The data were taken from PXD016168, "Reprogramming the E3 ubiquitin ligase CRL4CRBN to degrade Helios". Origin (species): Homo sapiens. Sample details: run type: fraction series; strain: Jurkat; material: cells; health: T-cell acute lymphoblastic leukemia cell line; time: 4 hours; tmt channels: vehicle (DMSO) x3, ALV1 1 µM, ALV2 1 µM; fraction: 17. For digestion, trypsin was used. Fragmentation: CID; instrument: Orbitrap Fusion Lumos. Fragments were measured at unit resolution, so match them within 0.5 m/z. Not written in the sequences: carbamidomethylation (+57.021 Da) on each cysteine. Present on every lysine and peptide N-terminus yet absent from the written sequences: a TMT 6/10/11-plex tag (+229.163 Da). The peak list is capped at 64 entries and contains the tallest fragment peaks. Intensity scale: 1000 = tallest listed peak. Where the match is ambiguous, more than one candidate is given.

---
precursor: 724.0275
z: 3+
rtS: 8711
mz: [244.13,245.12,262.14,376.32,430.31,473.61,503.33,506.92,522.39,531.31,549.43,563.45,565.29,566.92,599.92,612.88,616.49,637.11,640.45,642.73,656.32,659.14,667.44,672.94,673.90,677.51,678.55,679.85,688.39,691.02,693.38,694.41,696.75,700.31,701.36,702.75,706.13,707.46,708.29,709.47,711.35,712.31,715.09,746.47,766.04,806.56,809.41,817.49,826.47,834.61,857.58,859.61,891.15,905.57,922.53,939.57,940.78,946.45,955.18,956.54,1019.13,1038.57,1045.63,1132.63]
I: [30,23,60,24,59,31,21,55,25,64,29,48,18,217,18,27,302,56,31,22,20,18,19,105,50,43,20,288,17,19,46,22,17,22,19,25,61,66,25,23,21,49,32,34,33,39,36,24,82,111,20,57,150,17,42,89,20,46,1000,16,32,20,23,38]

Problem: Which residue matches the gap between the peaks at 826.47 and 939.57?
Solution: A difference of 113.10 is observed; it matches leucine or isoleucine (L/I), residue mass 113.08.

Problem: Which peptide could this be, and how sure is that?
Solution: {"ICDQISDAVLDAHLQQD": "99%"}

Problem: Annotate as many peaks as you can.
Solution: 244.13 y2-H2O; 262.14 y2; 566.92 b8++; 612.88 y11++; 616.49 b9++; 640.45 y5; 656.32 y12++; 672.94 b10++; 693.38 y6-H2O; 711.35 y6; 746.47 b4; 766.04 b12++; 809.41 y7-NH3; 826.47 y7; 834.61 y15++ or b13++; 859.61 b5; 891.15 b14++; 922.53 y8-NH3; 939.57 y8; 955.18 b15++; 1019.13 b16++; 1038.57 y9; 1132.63 b8

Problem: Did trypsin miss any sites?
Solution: None were missed.